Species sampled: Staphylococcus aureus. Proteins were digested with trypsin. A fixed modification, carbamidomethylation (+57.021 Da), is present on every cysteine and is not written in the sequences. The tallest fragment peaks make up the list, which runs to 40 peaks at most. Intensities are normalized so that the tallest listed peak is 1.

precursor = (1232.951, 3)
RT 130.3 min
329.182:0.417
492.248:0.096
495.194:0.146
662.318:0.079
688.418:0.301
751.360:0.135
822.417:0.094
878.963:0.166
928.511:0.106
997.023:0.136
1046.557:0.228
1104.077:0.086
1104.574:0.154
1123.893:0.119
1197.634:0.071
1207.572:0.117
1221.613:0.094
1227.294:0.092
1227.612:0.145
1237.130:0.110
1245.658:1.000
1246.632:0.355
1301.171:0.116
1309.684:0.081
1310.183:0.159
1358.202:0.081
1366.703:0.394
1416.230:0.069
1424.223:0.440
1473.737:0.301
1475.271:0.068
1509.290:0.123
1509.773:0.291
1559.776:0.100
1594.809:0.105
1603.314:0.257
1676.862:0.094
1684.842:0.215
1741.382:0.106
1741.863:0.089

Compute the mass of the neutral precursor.
3695.831 Da, calculated as (m/z − 1.00728) × 3.

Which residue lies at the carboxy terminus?
The residue is arginine (R).

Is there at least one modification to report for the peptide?
No, none to report.

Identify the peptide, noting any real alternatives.
SQIYSTAVDNQPSVDVHVLQGERPMAADNKTLGR
Est. probability: 0.99

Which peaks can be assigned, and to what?
688.418 (y_6); 822.417 (y_15 2+); 878.963 (y_16 2+); 928.511 (y_17 2+); 997.023 (y_18 2+); 1046.557 (y_19 2+); 1104.077 (y_20 2+); 1245.658 (y_23 2+); 1309.684 (y_24 2+); 1366.703 (y_25 2+); 1424.223 (y_26 2+); 1473.737 (y_27 2+); 1509.290 (y_28 2+); 1559.776 (y_29 2+); 1603.314 (y_30 2+); 1684.842 (y_31 2+); 1741.382 (y_32 2+); 329.182 (b_3); 492.248 (b_4); 751.360 (b_7); 1207.572 (b_11); 1237.130 (y_23-NH3 2+); 1301.171 (y_24-NH3 2+); 1358.202 (y_25-NH3 2+); 1594.809 (y_30-NH3 2+); 662.318 (b_6-H2O); 1227.294 (p-NH3 3+); 1104.574 (y_20 2+ 13C); 1310.183 (y_24 2+ 13C)

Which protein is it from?
Chaperone protein DnaK (dnaK, P45554), residues 393 to 426.